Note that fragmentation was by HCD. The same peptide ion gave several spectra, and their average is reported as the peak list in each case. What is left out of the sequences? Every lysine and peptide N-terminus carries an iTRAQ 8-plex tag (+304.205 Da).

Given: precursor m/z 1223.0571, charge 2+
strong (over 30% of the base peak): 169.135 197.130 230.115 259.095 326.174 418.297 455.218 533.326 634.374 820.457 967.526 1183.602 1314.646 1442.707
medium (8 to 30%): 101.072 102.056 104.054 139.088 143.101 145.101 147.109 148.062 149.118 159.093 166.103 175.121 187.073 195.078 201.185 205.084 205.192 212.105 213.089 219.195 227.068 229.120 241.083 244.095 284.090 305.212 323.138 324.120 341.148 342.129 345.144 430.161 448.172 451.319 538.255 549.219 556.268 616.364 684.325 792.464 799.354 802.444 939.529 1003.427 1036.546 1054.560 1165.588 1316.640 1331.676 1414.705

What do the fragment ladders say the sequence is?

The precursor ion (m/z 1223.0571, charge 2+) has a neutral mass of 2444.100 Da.

y series, read from the C-terminus, starting from water plus a proton (19.018):
y1 148.062: +129.044 = E
y2 205.084: +57.022 = G
y4 448.172: +243.088 = a gap consistent with D + Q, or E + N, or G + W
y5 549.219: +101.047 = T
y 1003.427: +454.208 = unidentified residues
Remaining mass between the last y ion and MH+: 1441.68 = unidentified residues

b ladder as read from the N-terminus, with a proton (1.007) as the base:
b1 418.297: +417.290 = L/I with the terminal +304.21
b2 533.326: +115.029 = D
b3 634.374: +101.048 = T
b4 820.457: +186.083 = W
b5 967.526: +147.069 = F
b6 1054.560: +87.034 = S
b7 1183.602: +129.042 = E
b8 1314.646: +131.044 = M
b9 1442.707: +128.061 = Q

That gives LDTWFSEMQ[gap 454.208]T[gap 243.088]GE; these steps do not settle the rest. Mass does not tell L from I, so L stands for either.

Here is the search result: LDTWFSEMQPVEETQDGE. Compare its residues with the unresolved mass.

- PVEE: calculated 454.206, observed 454.208
- QD: calculated 243.086, observed 243.088
Its calculated mass is 2444.100 Da, and the precursor gives 2444.100.

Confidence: confident, 99%
Fragment assignments: 101.07 [imm(Q)], 102.06 [imm(E)], 104.05 [imm(M)], 148.06 [y1+], 159.09 [imm(W)], 169.14 [int PV-CO], 187.07 [y2-H2O+], 197.13 [int PV], 205.08 [y2+], 212.11 [int TQ-H2O], 229.12 [int VE], 230.12 [int TQ], 241.08 [int EE-H2O], 244.10 [int QD], 259.10 [int EE], 305.21 [cleaved tag], 326.17 [int PVE], 345.14 [int TQD], 418.30 [b1+], 430.16 [y4-H2O+], 448.17 [y4+], 455.22 [int PVEE], 533.33 [b2+], 549.22 [y5+], 556.27 [int PVEET], 616.36 [b3-H2O+], 634.37 [b3+], 684.33 [int PVEETQ], 792.46 [a4+], 802.44 [b4-H2O+], 820.46 [b4+], 939.53 [a5+], 967.53 [b5+], 1003.43 [y9+], 1036.55 [b6-H2O+], 1054.56 [b6+], 1165.59 [b7-H2O+], 1183.60 [b7+], 1314.65 [b8+], 1414.71 [a9+], 1442.71 [b9+]